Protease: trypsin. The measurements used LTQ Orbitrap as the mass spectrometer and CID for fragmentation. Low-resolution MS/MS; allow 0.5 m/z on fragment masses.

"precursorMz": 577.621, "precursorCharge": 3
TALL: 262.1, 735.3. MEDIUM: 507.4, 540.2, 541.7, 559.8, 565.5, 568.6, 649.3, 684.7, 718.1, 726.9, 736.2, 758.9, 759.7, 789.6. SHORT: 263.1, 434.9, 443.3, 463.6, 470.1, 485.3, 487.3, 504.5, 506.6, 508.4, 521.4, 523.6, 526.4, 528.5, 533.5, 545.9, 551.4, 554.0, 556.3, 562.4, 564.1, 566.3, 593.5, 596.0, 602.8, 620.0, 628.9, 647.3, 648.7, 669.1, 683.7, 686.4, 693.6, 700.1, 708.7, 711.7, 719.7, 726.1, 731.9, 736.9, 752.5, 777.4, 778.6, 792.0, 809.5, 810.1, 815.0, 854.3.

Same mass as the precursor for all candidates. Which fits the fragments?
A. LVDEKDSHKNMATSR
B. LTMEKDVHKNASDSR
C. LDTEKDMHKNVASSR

Option B: LTMEKDVHKNASDSR. b and y ion matches: 10 for A, 12 for B and 5 for C.

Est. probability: 99%
Peak labels:
- y2, 262.1
- y9++, 507.4
- y14+++, 540.2
- b9++, 541.7
- y11++, 628.9
- y6, 649.3
- y12++, 693.6
- b13++, 735.3
- y13++, 758.9
- y7, 777.4
- y14++, 809.5